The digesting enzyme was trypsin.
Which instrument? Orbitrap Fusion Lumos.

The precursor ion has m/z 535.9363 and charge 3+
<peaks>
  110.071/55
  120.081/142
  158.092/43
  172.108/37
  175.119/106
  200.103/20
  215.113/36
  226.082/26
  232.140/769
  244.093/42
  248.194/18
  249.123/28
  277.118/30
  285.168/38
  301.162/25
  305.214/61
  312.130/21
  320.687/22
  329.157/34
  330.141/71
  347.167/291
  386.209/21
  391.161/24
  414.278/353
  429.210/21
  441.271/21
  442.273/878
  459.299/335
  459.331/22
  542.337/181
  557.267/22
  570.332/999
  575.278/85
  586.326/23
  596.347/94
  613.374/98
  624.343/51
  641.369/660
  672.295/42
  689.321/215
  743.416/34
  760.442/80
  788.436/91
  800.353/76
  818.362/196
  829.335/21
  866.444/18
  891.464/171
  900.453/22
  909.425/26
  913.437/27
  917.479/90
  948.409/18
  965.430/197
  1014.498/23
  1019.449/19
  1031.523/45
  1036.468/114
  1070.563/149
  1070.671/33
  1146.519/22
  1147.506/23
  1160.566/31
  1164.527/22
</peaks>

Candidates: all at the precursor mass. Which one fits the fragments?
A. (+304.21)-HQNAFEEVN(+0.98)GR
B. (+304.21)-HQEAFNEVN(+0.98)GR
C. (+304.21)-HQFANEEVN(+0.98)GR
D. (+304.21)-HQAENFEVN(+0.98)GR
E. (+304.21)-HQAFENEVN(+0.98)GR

Answer E: (+304.21)-HQAFENEVN(+0.98)GR. b and y ions matched: 10 for A, 12 for B, 12 for C, 12 for D and 16 for E.

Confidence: confident, 99%
Matched peaks: 110.071 (imm H), 120.081 (imm F), 158.092 (y1-NH3), 172.108 (QA-CO internal), 175.119 (y1), 200.103 (QA internal), 215.113 (y2-NH3), 226.082 (EN-H2O internal), 232.140 (y2), 244.093 (EN internal), 249.123 (FE-CO internal), 277.118 (FE internal), 305.214 (tag ion), 329.157 (y3-H2O), 330.141 (y3-NH3), 347.167 (y3), 386.209 (b4-NH3++), 391.161 (FEN internal), 414.278 (a1), 429.210 (y4-NH3), 442.273 (b1), 542.337 (a2), 557.267 (y5-H2O), 570.332 (b2), 575.278 (y5), 613.374 (a3), 624.343 (b3-NH3), 641.369 (b3), 672.295 (y6-NH3), 689.321 (y6), 760.442 (a4), 788.436 (b4), 800.353 (y7-H2O), 818.362 (y7), 900.453 (b5-NH3), 917.479 (b5), 948.409 (y8-NH3), 965.430 (y8), 1014.498 (b6-NH3), 1019.449 (y9-NH3), 1031.523 (b6), 1036.468 (y9), 1146.519 (y10-H2O), 1147.506 (y10-NH3), 1160.566 (b7), 1164.527 (y10)